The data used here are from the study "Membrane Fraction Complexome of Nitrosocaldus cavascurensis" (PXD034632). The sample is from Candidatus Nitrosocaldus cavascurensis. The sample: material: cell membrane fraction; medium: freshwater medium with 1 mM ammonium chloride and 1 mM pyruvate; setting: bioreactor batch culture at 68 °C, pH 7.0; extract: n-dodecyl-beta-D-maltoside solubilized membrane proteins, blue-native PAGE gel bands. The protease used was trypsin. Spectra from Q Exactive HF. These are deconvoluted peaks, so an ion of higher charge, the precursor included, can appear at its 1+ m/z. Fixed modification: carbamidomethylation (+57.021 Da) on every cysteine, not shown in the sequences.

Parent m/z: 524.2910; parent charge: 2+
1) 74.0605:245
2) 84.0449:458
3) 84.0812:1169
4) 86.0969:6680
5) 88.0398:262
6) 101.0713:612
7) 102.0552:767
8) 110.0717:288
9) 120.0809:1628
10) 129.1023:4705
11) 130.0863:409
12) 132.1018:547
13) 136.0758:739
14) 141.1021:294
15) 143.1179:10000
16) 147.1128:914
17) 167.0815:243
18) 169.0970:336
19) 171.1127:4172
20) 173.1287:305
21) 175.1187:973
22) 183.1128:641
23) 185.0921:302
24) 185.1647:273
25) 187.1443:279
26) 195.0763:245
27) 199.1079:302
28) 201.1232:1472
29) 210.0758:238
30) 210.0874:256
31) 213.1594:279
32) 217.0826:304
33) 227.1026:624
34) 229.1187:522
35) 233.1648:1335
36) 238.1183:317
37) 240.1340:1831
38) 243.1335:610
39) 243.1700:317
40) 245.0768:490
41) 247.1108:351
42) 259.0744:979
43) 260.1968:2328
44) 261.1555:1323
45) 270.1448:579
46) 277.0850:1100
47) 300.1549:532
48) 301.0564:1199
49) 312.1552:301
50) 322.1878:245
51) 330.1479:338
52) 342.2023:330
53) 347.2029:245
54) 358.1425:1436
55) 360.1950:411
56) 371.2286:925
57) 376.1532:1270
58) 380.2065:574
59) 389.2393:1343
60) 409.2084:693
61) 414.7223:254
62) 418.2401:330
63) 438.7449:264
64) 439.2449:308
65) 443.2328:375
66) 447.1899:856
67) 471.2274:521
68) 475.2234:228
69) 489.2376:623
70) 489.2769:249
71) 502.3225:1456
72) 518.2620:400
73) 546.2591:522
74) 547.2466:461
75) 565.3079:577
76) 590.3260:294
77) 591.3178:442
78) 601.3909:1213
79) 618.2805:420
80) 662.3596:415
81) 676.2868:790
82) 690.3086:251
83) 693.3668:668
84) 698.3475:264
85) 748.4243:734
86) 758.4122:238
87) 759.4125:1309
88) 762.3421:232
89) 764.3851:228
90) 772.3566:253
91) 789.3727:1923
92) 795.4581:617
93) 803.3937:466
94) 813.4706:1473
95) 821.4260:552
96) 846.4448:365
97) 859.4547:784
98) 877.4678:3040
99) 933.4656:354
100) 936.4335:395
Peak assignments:
m/z 132.1018: y1
m/z 260.1968: y2
m/z 389.2393: y3
m/z 502.3225: y4
m/z 601.3909: y5
m/z 748.4243: y6
m/z 877.4678: y7
m/z 171.1127: b2
m/z 300.1549: b3
m/z 447.1899: b4
m/z 546.2591: b5
m/z 243.1700: y2-17
m/z 371.2286: y3-18
m/z 813.4706: y7-64
m/z 859.4547: y7-18
m/z 143.1179: a2
m/z 518.2620: a5
m/z 185.1647: int VI-28
m/z 201.1232: int VE-28
m/z 213.1594: int VI
m/z 229.1187: int VE
m/z 243.1335: int IE
m/z 247.1108: int M(ox)V
m/z 259.0744: int EM(ox)-18
m/z 277.0850: int EM(ox)
m/z 342.2023: int VIE
m/z 358.1425: int VEM(ox)-18
m/z 360.1950: int M(ox)VI
m/z 376.1532: int VEM(ox)
m/z 475.2234: int VEM(ox)V
m/z 489.2376: int EM(ox)VI
m/z 84.0449: imm(E-18)
m/z 84.0812: imm(K-17)
m/z 86.0969: imm(L/I)
m/z 102.0552: imm(E)
Interpretation: AVEM(ox)VIEKI (secure)
Modifications: oxidation on M4
Elemental formula: C46H82N10O15S
Calculated mass: 1046.5682 Da
Error: -0.7 ppm
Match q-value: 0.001
From protein: Uncharacterized protein (NCAV_0134, A0A2K5ANW8)
Position in protein: 106-114
Observed mass: 1046.567 Da
Order not shown by the fragments: A1-V2